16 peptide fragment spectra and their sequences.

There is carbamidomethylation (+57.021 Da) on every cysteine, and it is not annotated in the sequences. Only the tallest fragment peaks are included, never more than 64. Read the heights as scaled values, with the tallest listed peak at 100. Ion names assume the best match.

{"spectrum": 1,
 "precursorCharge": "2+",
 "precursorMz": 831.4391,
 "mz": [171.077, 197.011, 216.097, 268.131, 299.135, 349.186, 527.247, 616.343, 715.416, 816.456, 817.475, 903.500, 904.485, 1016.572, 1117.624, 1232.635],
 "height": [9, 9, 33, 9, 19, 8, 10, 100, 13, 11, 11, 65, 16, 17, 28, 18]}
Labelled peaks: y6 = 616.343 | y7 = 715.416 | y8 = 816.456 | y9 = 903.500 | y10 = 1016.572 | y11 = 1117.624 | y12 = 1232.635 | b2 = 216.097 | b3-18 = 299.135 | b5-18 = 527.247
Putative peptide: QSTLDTLSTVPLSSGR, probability 99%
Mods: none
Cleavages seen: 8 of 15

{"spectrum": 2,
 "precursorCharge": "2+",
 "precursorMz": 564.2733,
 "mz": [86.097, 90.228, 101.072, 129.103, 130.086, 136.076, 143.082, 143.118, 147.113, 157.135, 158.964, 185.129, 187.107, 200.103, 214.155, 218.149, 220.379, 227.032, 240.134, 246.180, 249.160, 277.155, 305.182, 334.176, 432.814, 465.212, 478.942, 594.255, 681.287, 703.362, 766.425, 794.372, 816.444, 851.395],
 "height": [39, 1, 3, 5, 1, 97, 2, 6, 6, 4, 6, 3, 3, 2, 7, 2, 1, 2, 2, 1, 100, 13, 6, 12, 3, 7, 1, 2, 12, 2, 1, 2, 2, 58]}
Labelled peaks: y1 = 147.113 | y2 = 218.149 | y3 = 305.182 | y4 = 465.212 | y5 = 594.255 | y6 = 681.287 | y7 = 794.372 | y8 = 851.395 | b2 = 277.155 | b3 = 334.176 | y1-18 = 129.103 | y1-17 = 130.086 | a2 = 249.160 | immonium L/I = 86.097 | immonium Y = 136.076
Putative peptide: YIGLSECSAK, probability 99%
Mods: only the fixed ones
Cleavages seen: 8 of 9

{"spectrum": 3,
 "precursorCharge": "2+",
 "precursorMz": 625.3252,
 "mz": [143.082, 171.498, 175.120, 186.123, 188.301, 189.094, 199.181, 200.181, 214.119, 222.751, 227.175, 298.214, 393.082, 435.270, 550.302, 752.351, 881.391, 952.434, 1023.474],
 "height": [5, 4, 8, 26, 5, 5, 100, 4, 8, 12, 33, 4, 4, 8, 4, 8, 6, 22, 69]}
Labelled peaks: y1 = 175.120 | y3 = 435.270 | y4 = 550.302 | y6 = 752.351 | y7 = 881.391 | y8 = 952.434 | y9 = 1023.474 | b2 = 227.175 | b3 = 298.214 | a2 = 199.181 | internal-AA = 143.082
Putative peptide: IIAAESDDFLR, probability 99%
Mods: none
Cleavages seen: 7 of 10

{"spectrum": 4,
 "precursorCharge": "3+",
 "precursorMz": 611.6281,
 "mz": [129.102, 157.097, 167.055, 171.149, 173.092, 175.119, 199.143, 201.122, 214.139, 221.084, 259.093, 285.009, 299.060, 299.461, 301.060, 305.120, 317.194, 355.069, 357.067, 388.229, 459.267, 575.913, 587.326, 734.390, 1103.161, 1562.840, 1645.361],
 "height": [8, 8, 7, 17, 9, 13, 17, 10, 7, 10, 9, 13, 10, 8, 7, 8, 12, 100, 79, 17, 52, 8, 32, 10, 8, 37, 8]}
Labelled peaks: y1 = 175.119 | y3 = 317.194 | y4 = 388.229 | y5 = 459.267 | y6 = 587.326 | y7 = 734.390 | b2 = 199.143 | a2 = 171.149
Putative peptide: VVEEEPSEEAFQAAAAR, probability 90%
Mods: none
Cleavages seen: 7 of 16

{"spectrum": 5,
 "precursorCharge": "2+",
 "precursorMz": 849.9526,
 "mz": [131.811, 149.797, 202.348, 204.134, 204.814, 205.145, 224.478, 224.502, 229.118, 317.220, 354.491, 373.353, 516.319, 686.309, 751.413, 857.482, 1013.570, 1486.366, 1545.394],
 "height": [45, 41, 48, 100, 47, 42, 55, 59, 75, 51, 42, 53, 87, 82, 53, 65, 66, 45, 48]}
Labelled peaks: y2 = 204.134 | y3 = 317.220 | y5 = 516.319 | y8 = 857.482 | y10 = 1013.570 | b2 = 229.118
Putative peptide: IDLSEQGVNNLAQLGK, probability 90%
Mods: none
Cleavages seen: 6 of 15
Protein: Coatomer subunit zeta (BJF96_g1971, A0A2J8E4T5)
Position in protein: 173-188

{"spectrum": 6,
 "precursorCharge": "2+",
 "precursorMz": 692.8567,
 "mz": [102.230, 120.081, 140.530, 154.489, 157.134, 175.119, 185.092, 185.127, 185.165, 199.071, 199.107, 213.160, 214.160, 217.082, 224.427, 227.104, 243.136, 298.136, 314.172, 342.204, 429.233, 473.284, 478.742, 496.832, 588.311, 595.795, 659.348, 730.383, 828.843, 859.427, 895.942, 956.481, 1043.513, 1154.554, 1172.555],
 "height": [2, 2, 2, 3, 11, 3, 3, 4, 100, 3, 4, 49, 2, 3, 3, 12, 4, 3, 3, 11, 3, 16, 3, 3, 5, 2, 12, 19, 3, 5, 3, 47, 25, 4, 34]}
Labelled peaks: y1 = 175.119 | y4 = 473.284 | y5 = 588.311 | y6 = 659.348 | y7 = 730.383 | y8 = 859.427 | y9 = 956.481 | y9^2+ = 478.742 | y10 = 1043.513 | y11 = 1172.555 | b2 = 213.160 | b3 = 342.204 | b4 = 429.233 | y11-18 = 1154.554 | a2 = 185.165 | internal-SP = 185.092 | internal-ES-18 = 199.071 | internal-PE-28 = 199.107 | internal-ES = 217.082 | internal-PE = 227.104 | internal-IE = 243.136
Putative peptide: VIESPEAADQLGR, probability 99%
Mods: none
Cleavages seen: 9 of 12
Protein: Porphobilinogen deaminase (BJF96_g6748, A0A2J8BZ59)
Position in protein: 305-317

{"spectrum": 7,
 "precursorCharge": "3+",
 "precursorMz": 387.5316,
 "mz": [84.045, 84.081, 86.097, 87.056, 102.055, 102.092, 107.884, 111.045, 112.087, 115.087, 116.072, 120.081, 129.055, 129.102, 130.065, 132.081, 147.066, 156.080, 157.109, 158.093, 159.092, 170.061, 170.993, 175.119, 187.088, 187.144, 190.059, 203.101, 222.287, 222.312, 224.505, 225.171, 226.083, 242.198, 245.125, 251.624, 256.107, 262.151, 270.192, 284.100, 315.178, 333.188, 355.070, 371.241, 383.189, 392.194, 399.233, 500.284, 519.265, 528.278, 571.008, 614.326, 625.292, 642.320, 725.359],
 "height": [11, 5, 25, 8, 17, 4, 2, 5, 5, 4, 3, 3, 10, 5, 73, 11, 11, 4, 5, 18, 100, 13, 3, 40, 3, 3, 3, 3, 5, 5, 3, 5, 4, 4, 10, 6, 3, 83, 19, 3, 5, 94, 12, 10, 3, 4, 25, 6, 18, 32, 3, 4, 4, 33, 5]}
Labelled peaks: y1 = 175.119 | y2 = 262.151 | y3 = 333.188 | y4 = 519.265 | b2 = 270.192 | b3 = 399.233 | b4 = 528.278 | b5 = 642.320 | y1-18 = 157.109 | y1-17 = 158.093 | y2-17 = 245.125 | y3-18 = 315.178 | y4-17^2+ = 251.624 | b5-17 = 625.292 | a2 = 242.198 | a3 = 371.241 | a4 = 500.284 | a5 = 614.326 | immonium E-18 = 84.045 | immonium L/I = 86.097 | immonium N = 87.056 | immonium E = 102.055 | immonium R-17 = 112.087 | immonium W = 159.092
Putative peptide: RLEENWASR, probability 99%
Mods: none
Cleavages seen: 7 of 8

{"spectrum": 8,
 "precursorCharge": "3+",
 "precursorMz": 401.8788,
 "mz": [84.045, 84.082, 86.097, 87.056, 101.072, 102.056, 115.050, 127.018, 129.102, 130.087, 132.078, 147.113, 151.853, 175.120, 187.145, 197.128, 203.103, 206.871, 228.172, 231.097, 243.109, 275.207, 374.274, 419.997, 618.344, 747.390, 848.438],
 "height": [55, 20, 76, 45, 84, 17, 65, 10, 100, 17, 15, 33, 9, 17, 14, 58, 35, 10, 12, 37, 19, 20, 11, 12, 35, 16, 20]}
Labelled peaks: y1 = 147.113 | y2 = 275.207 | y3 = 374.274 | y5 = 618.344 | y6 = 747.390 | y7 = 848.438 | b2 = 115.050 | b3 = 243.109 | y1-18 = 129.102 | y1-17 = 130.087 | a2 = 87.056 | internal-TE-28 = 203.103 | internal-VK = 228.172 | internal-TE = 231.097 | immonium E-18 = 84.045 | immonium K-17 = 84.082 | immonium L/I = 86.097 | immonium Q = 101.072 | immonium E = 102.056
Putative peptide: GGQITEEDVKK, probability 99%
Mods: none
Cleavages seen: 8 of 10
Protein: Acetyltransferase component of pyruvate dehydrogenase complex (BJF96_g5500, A0A366Q4P0)
Position in protein: 201-211

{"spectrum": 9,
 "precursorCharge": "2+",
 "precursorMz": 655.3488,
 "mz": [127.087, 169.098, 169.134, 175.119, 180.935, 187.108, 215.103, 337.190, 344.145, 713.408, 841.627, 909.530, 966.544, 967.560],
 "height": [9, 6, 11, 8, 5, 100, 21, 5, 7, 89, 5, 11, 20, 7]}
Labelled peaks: y1 = 175.119 | y6 = 713.408 | y8 = 909.530 | y9 = 966.544 | b2 = 215.103 | b3 = 344.145 | a2 = 187.108 | internal-PA = 169.098
Putative peptide: DVEGPVPALWAR, probability 90%
Mods: none
Cleavages seen: 5 of 11
Protein: NADP-dependent oxidoreductase domain-containing protein (BJF96_g247, A0A2J8CH01)
Position in protein: 224-235

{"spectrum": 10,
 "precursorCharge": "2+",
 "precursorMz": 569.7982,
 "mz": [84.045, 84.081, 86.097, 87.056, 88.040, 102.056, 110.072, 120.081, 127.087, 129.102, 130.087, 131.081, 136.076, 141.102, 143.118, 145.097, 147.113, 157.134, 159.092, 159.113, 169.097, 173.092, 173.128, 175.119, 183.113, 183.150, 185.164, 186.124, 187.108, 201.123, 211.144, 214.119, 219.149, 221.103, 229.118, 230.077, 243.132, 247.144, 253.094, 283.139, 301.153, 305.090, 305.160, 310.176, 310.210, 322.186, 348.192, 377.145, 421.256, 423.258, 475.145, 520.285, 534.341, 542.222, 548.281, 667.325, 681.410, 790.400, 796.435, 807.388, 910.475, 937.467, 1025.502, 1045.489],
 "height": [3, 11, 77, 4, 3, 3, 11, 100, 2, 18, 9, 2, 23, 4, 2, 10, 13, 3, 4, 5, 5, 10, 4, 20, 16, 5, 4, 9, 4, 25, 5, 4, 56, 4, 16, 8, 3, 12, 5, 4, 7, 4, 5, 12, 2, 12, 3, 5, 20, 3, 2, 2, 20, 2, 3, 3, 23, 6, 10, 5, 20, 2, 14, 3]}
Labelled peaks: y1 = 175.119 | y2 = 322.186 | y3 = 421.256 | y4 = 534.341 | y5 = 681.410 | y6 = 796.435 | y7 = 910.475 | y8 = 1025.502 | b2 = 229.118 | y2-17 = 305.160 | a2 = 201.123 | internal-VF-28 = 219.149 | internal-DN = 230.077 | internal-VF = 247.144 | internal-NDF = 377.145 | immonium L/I = 86.097 | immonium N = 87.056 | immonium D = 88.040 | immonium F = 120.081
Putative peptide: LDNDFIVFR, probability 99%
Mods: none
Cleavages seen: 8 of 8

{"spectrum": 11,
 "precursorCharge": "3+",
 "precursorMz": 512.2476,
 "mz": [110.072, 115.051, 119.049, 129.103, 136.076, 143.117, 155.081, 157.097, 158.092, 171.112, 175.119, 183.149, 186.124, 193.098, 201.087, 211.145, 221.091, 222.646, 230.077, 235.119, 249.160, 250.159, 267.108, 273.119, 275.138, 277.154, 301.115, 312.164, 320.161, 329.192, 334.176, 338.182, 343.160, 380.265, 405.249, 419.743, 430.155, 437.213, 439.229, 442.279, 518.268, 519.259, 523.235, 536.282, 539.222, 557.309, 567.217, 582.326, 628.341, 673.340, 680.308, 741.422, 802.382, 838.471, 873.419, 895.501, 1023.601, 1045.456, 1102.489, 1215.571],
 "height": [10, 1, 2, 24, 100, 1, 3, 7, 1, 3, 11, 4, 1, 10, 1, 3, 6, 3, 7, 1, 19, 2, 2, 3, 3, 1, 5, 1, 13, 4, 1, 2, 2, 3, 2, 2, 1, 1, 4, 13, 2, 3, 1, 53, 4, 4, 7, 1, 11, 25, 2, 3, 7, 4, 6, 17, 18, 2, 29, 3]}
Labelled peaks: y1 = 175.119 | y2 = 338.182 | y3 = 439.229 | y4 = 536.282 | y5 = 673.340 | y6 = 802.382 | y7 = 873.419 | y7^2+ = 437.213 | y9^2+ = 523.235 | y10 = 1102.489 | y11 = 1215.571 | b2 = 157.097 | b3 = 320.161 | y1-17 = 158.092 | y4-18 = 518.268 | y4-17 = 519.259 | a2 = 129.103 | internal-GG = 115.051 | internal-IG-28 = 143.117 | internal-IG = 171.112 | internal-GY-28 = 193.098 | internal-AE = 201.087 | internal-GY = 221.091 | internal-GGD = 230.077 | internal-HP = 235.119 | internal-YI-28 = 249.160 | internal-EH = 267.108 | internal-YI = 277.154 | internal-GGDA = 301.115 | internal-GYI = 334.176 | internal-IGGD = 343.160 | immonium H = 110.072 | immonium Y = 136.076
Putative peptide: VGYIGGDAEHPTYR, probability 99%
Mods: none
Cleavages seen: 11 of 13

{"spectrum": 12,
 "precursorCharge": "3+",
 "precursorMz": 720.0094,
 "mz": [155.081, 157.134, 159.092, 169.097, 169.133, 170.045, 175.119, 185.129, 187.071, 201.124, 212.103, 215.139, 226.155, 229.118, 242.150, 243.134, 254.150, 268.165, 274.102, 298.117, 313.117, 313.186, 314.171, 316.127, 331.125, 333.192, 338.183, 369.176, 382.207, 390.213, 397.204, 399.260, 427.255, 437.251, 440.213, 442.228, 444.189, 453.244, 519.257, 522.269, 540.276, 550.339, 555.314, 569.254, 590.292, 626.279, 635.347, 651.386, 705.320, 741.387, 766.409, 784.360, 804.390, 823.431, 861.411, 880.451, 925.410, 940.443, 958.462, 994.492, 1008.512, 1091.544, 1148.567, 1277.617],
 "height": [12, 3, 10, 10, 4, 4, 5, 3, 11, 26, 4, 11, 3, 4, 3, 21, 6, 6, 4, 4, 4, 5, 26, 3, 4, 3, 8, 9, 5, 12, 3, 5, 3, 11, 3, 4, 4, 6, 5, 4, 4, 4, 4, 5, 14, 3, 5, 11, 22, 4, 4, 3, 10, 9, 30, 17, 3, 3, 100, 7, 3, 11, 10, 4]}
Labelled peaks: y2 = 333.192 | y3 = 390.213 | y4 = 519.257 | y5 = 590.292 | y6 = 705.320 | y7 = 804.390 | y8 = 861.411 | y9 = 958.462 | b2 = 243.134 | b3 = 314.171 | b4 = 427.255 | b5 = 555.314 | b6 = 741.387 | y9-18 = 940.443 | a2 = 215.139 | a4 = 399.260 | internal-PG = 155.081 | internal-AI-28 = 157.134 | internal-AI = 185.129 | internal-EG = 187.071 | internal-IQ = 242.150 | internal-PGV = 254.150 | internal-EGS = 274.102 | internal-WE-18 = 298.117 | internal-AIQ = 313.186 | internal-WE = 316.127 | internal-EGSG = 331.125 | internal-PGVD = 369.176 | internal-PGVDA = 440.213 | internal-EAIQ = 442.228 | internal-QWE = 444.189 | internal-PGVDAE = 569.254 | immonium W = 159.092
Putative peptide: LEAIQWEGSGEPGVDAEGWK, probability 99%
Mods: none
Cleavages seen: 13 of 19

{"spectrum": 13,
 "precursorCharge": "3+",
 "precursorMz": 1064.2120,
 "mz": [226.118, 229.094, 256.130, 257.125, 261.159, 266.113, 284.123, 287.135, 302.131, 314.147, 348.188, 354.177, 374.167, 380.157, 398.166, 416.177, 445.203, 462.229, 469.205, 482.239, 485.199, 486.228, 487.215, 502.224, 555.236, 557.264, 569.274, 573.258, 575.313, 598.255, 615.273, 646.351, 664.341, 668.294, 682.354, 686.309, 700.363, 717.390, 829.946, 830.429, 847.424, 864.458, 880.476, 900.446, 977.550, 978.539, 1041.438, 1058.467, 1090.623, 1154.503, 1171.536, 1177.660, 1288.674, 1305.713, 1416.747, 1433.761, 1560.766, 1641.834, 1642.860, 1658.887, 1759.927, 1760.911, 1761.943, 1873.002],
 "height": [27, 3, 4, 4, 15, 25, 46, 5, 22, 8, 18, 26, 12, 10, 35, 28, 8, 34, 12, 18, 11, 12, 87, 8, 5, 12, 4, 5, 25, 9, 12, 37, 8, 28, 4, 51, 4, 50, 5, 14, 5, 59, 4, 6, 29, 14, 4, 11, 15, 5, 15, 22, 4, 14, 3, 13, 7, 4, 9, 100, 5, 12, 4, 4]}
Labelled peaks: y2 = 261.159 | y3 = 348.188 | y4 = 462.229 | y5 = 575.313 | y6 = 646.351 | y7 = 717.390 | y8 = 864.458 | y9 = 977.550 | y10 = 1090.623 | y11 = 1177.660 | y12 = 1305.713 | y13 = 1433.761 | y15 = 1658.887 | y15^2+ = 829.946 | y16 = 1759.927 | y16^2+ = 880.476 | y17 = 1873.002 | y24^2+ = 1288.674 | b3 = 302.131 | b4 = 416.177 | b5 = 487.215 | b6 = 615.273 | b7 = 686.309 | b12 = 1171.536 | y4-17 = 445.203 | y7-17 = 700.363 | y8-17 = 847.424 | y13-17 = 1416.747 | b3-18 = 284.123 | b4-18 = 398.166 | b5-18 = 469.205 | b6-17 = 598.255 | b7-18 = 668.294 | b11-17 = 1041.438 | b12-17 = 1154.503 | internal-PQ = 226.118 | internal-NN = 229.094 | internal-QQ = 257.125 | internal-TNA = 287.135 | internal-NAQ = 314.147 | internal-PQQ = 354.177 | internal-STNA = 374.167 | internal-PQQQ = 482.239 | internal-PQQQSL = 682.354
Putative peptide: [+42.0106]-ASTNAQAGSNNLFLTPQQQSLLFAALNSNK, probability 99%
Mods: acetylation on the N-terminus
Cleavages seen: 21 of 29

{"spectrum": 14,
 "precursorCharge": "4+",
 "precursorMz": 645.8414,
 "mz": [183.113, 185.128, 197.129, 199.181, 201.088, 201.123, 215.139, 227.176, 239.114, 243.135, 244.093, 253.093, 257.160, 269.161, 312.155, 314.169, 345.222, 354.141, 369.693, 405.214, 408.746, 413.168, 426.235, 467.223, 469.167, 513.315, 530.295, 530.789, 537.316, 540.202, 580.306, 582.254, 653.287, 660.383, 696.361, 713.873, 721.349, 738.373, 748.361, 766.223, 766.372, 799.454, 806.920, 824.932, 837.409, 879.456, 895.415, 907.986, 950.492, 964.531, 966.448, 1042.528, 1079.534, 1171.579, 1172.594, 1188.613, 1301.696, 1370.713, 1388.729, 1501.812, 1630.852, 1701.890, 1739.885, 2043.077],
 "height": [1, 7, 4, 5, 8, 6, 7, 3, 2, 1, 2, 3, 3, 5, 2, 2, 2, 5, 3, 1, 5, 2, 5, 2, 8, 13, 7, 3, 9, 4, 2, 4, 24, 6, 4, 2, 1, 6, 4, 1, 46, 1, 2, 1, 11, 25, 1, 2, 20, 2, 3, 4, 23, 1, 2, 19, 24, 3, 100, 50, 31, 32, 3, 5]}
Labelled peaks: y3 = 345.222 | y5 = 513.315 | y5^2+ = 257.160 | y6 = 660.383 | y7^2+ = 408.746 | y10 = 1188.613 | y11 = 1301.696 | y12 = 1388.729 | y13 = 1501.812 | y14 = 1630.852 | y15 = 1701.890 | y16^2+ = 907.986 | y17^2+ = 964.531 | y18 = 2043.077 | b2 = 185.128 | b6 = 653.287 | b7 = 766.372 | b8 = 879.456 | b9 = 950.492 | b10 = 1079.534 | y7-17 = 799.454 | y10-17 = 1171.579 | y12-18 = 1370.713 | y14-18^2+ = 806.920 | b7-18 = 748.361 | a7 = 738.373 | internal-IS-18 = 183.113 | internal-LL-28 = 199.181 | internal-AE = 201.088 | internal-IS = 201.123 | internal-EI-28 = 215.139 | internal-LL = 227.176 | internal-TH = 239.114 | internal-EI = 243.135 | internal-EN = 244.093 | internal-HD = 253.093 | internal-LAE = 314.169 | internal-DTH = 354.141 | internal-THDL = 467.223 | internal-DTHD = 469.167
Putative peptide: LADTHDLLAEISLENERFPAAVR, probability 99%
Mods: none
Cleavages seen: 14 of 22
Protein: Tetratricopeptide SHNi-TPR domain-containing protein (BJF96_g7130, A0A2J8BY16)
Position in protein: 276-298

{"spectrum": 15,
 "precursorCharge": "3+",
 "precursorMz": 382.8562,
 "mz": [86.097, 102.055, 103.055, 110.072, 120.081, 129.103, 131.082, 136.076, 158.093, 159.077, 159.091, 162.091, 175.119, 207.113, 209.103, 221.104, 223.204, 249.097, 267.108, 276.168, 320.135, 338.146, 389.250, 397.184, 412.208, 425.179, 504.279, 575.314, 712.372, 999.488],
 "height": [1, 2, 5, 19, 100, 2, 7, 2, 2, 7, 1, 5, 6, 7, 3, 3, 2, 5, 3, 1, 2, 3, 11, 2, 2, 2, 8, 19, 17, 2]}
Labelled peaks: y1 = 175.119 | y2 = 276.168 | y3 = 389.250 | y4 = 504.279 | y5 = 575.314 | y6 = 712.372 | y9 = 999.488 | y1-17 = 158.093 | y7-18^2+ = 412.208 | a2 = 207.113 | internal-SA-28 = 131.082 | internal-SA = 159.077 | internal-HA = 209.103 | internal-EH-18 = 249.097 | internal-EH = 267.108 | internal-AEH-18 = 320.135 | internal-AEH = 338.146 | internal-SAEH = 425.179 | immonium L/I = 86.097 | immonium E = 102.055 | immonium H = 110.072 | immonium F = 120.081
Putative peptide: FSAEHADLTR, probability 99%
Mods: none
Cleavages seen: 7 of 9
Protein: Transketolase (BJF96_g2608, A0A2J8FS45)
Position in protein: 323-332

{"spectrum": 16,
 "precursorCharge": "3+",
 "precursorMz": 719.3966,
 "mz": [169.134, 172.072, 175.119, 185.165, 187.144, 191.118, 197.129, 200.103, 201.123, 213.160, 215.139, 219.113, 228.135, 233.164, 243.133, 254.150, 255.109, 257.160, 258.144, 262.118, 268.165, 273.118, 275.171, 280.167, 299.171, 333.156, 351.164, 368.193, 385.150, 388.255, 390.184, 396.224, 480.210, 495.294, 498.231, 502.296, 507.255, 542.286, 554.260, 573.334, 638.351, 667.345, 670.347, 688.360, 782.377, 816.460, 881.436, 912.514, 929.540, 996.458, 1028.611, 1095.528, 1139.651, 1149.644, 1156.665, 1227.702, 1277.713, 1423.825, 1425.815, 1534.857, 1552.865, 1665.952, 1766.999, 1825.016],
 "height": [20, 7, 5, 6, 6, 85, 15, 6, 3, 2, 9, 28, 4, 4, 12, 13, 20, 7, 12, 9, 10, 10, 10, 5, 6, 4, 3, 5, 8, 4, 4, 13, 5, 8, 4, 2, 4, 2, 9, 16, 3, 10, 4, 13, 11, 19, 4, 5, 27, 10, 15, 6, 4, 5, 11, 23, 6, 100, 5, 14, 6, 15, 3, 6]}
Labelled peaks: y2 = 275.171 | y3 = 388.255 | y4 = 502.296 | y5 = 573.334 | y6 = 688.360 | y7 = 816.460 | y8 = 929.540 | y9 = 1028.611 | y10 = 1156.665 | y11 = 1227.702 | y13 = 1423.825 | y14 = 1552.865 | y15 = 1665.952 | y16 = 1766.999 | y17^2+ = 912.514 | b2 = 219.113 | b3 = 333.156 | y2-18 = 257.160 | y2-17 = 258.144 | y6-18 = 670.347 | y10-17 = 1139.651 | y14-18 = 1534.857 | a2 = 191.118 | internal-PV-28 = 169.134 | internal-NG = 172.072 | internal-VL-28 = 185.165 | internal-TL-28 = 187.144 | internal-PV = 197.129 | internal-AQ = 200.103 | internal-VL = 213.160 | internal-TL = 215.139 | internal-QV = 228.135 | internal-LE = 243.133 | internal-NGT-18 = 255.109 | internal-FN = 262.118 | internal-PVA = 268.165 | internal-NGT = 273.118 | internal-VAQ = 299.171 | internal-PVAQ = 396.224 | internal-PVAQV = 495.294
Putative peptide: AFNGTLEPVAQVLKDANLQK, probability 99%
Mods: none
Cleavages seen: 16 of 19

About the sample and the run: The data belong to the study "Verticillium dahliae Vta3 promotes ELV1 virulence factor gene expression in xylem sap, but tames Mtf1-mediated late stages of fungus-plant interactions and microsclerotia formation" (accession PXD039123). Species sampled: Verticillium dahliae JR2. The enzyme used for digestion was trypsin. Note that the instrument was Q Exactive HF. Peaks come from MaxQuant's processed lists, in which most multiply charged fragments are given as 1+.